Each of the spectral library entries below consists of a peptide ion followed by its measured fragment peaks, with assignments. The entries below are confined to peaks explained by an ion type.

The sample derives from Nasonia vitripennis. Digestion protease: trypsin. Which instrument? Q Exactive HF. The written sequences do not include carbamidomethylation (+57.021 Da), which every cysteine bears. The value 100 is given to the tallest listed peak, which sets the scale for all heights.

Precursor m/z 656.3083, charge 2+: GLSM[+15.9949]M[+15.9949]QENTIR
143.12 59 a2
171.11 17 b2
175.12 100 y1
387.17 17 b4-H2O
389.24 15 y3
503.29 24 y4
527.74 20 y8++
632.33 25 y5
760.39 69 y6
843.43 58 y7-CH4SO
907.43 23 y7
Reliability: very high

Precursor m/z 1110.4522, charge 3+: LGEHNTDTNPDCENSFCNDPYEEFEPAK
315.20 93 y3
390.10 6 int. CND
390.16 5 int. PYE
426.23 13 y4-H2O
444.24 19 y4
502.16 7 int. PDCE
519.21 5 int. PYEE
591.31 15 y5
616.20 8 int. PDCEN
652.30 6 b6
702.35 4 y6-H2O
703.23 4 int. PDCENS
720.35 19 y6
767.32 19 b7
795.32 15 int. PYEEFE
833.81 5 b15-H2O++
834.32 14 b15-NH3++
842.82 16 b15++
849.39 7 y7
850.38 15 b8-H2O
868.37 9 b8
964.40 16 b9-H2O
965.40 20 b9-NH3
982.42 100 b9
1012.47 5 y8
1176.49 6 b11-H2O
1194.49 22 b11
1224.53 29 y10
1338.57 39 y11
1483.56 8 b13
1484.57 8 b13 iso1
1498.61 39 y12
1597.61 5 b14
1645.65 20 y13
1732.70 17 y14
1814.67 7 b16-NH3
Reliability: very high

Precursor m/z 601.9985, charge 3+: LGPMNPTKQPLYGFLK
129.10 70 y1-H2O
130.09 21 y1-NH3
136.08 100 imm(Y)
143.12 15 a2
147.11 30 y1
171.11 13 b2
260.20 13 y2
327.20 15 int. PTK
343.14 12 int. PMN
464.29 10 y4
627.35 22 y5
646.38 15 y11++
817.45 12 y14++
837.49 51 y7
845.95 21 y15++
1291.73 14 y11
Reliability: very high